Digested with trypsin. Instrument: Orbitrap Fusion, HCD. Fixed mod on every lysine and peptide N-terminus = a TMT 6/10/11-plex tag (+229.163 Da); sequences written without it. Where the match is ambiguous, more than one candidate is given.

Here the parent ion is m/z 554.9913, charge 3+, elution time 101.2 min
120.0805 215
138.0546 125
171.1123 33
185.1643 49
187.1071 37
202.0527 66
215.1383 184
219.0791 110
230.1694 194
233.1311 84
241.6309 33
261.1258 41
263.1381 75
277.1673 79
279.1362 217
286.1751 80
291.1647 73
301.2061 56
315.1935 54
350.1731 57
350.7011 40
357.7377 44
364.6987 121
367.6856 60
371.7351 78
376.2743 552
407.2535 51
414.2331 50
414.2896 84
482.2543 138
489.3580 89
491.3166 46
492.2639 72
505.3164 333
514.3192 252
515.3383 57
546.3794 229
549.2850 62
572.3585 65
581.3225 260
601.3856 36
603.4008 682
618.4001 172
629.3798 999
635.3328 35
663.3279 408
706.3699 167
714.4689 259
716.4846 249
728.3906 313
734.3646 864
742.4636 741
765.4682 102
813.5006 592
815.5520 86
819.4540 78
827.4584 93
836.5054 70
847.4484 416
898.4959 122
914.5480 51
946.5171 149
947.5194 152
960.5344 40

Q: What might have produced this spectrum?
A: HDVFVAFLEK
Conf.: 0.99

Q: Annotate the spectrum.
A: y1 (376.2743), y2 (505.3164), b4 (728.3906), b3 (581.3225), imm(F) (120.0805), intact tag (230.1694), y3 (618.4001), b2 (482.2543), b6 (898.4959), b4^2 (364.6987), y4 (765.4682), b5 (827.4584), b3^2 (291.1647), y5 (836.5054), b5^2 (414.2331), b2^2 (241.6309)
Likely also present: FDGNAIVLGGIK, charge 3, m/z 554.67; its peaks: y2 (489.3580), b2 (492.2639), y3 (546.3794), b3 (549.2850), y4 (603.4008), b4 (663.3279), y5 (716.4846), b5 (734.3646), y6 (815.5520), b6 (847.4484), b7 (946.5171)